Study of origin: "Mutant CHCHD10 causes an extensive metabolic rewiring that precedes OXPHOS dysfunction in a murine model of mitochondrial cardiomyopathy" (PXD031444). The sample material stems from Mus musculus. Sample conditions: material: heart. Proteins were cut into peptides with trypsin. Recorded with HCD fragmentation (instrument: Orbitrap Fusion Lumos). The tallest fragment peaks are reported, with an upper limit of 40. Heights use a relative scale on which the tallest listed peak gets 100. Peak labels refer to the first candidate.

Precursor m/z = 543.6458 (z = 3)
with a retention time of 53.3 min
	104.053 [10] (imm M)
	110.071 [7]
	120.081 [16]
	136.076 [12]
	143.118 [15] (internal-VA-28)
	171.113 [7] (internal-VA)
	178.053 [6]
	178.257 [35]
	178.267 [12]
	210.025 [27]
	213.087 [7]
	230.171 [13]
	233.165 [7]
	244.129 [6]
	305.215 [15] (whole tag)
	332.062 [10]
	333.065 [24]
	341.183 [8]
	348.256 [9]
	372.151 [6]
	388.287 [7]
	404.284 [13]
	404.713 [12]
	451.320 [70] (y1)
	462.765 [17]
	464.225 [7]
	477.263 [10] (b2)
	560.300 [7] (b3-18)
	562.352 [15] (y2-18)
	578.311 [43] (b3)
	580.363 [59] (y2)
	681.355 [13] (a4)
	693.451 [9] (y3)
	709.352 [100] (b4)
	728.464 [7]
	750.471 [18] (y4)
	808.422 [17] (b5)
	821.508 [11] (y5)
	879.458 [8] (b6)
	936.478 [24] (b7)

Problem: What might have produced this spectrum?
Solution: (tmtpro)-GDTMVAGLEK(tmtpro)
Conf.: very high, 99%
Lower-ranked matches: n/a